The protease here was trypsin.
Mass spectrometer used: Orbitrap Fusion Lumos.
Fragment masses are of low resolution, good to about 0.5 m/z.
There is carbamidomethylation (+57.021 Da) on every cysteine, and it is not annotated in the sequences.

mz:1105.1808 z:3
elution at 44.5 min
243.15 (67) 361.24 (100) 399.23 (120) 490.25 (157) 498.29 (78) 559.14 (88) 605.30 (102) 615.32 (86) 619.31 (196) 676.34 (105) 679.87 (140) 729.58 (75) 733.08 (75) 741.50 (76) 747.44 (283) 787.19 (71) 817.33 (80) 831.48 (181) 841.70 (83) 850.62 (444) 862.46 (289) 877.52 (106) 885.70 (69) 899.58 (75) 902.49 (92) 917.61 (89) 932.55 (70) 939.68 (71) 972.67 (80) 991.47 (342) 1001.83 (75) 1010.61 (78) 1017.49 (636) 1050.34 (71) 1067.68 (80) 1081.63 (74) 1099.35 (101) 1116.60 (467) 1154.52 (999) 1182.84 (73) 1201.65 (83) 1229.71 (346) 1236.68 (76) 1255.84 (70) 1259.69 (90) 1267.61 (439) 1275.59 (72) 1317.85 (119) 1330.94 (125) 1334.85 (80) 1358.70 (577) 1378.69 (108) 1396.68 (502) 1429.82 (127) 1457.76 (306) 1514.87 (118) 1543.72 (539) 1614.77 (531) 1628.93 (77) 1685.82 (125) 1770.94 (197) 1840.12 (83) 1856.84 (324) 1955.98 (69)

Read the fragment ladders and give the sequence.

At charge 3+, a precursor m/z of 1105.1808 gives a neutral mass of 3312.521 Da.

y ions, from the C-terminus, starting at water plus a proton (19.018):
y2 361.24: +342.22 = a gap consistent with R + W
y3 490.25: +129.01 = E
y4 605.30: +115.05 = D
y5 676.34: +71.04 = A
y6 747.44: +71.10 = A
y7 862.46: +115.02 = D
y8 991.47: +129.01 = E
y9 1154.52: +163.05 = Y
y10 1267.61: +113.09 = L/I
y11 1396.68: +129.07 = E
y12 1543.72: +147.04 = F
y13 1614.77: +71.05 = A
y14 1685.82: +71.05 = A
y16 1856.84: +171.02 = a gap consistent with G + N
y17 1955.98: +99.14 = V
The last y ion falls 1357.55 short of MH+, which corresponds to a gap that this step does not resolve

b series, N-terminal residue first, counted from a proton (1.007):
b 619.31: +618.30 = a gap that this step does not resolve
b 831.48: +212.17 = a gap consistent with D + P, or L/I + V
b 902.49: +71.01 = A
b 1017.49: +115.00 = D
b 1116.60: +99.11 = V
b 1229.71: +113.11 = L/I
b 1358.70: +128.99 = E
b 1457.76: +99.06 = V
b 1514.87: +57.11 = G
b 1628.93: +114.06 = N
b 1770.94: +142.01 = a gap consistent with A + A

What the steps support is [618.30 Da][212.17 Da]ADVLEVGNAAFELYEDAADE[342.22 Da]; they leave the rest open. Leu and Ile weigh the same, so both are written L.

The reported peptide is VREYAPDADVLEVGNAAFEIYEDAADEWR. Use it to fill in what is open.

- VREYA: calculated 618.313, observed 618.30
- PD: calculated 212.080, observed 212.17
- WR: calculated 342.180, observed 342.22
Whole peptide: calculated 3312.521 Da, measured 3312.521.

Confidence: high, 99%
Interpreted peaks:
y_2	361.24
y_3	490.25
b_10^2	559.14
y_4	605.30
b_11^2	615.32
b_5	619.31
y_5	676.34
b_12^2	679.87
b_13^2	729.58
y_6	747.44
b_7	831.48
b_16-H2O^2	841.70
b_16^2	850.62
y_7	862.46
b_8	902.49
y_8	991.47
b_9	1017.49
b_10	1116.60
y_9	1154.52
a_11	1201.65
b_11	1229.71
y_10	1267.61
b_12	1358.70
y_11-H2O	1378.69
y_11	1396.68
a_13	1429.82
b_13	1457.76
b_14	1514.87
y_12	1543.72
y_13	1614.77
b_15	1628.93
y_14	1685.82
b_17	1770.94
y_16	1856.84
y_17	1955.98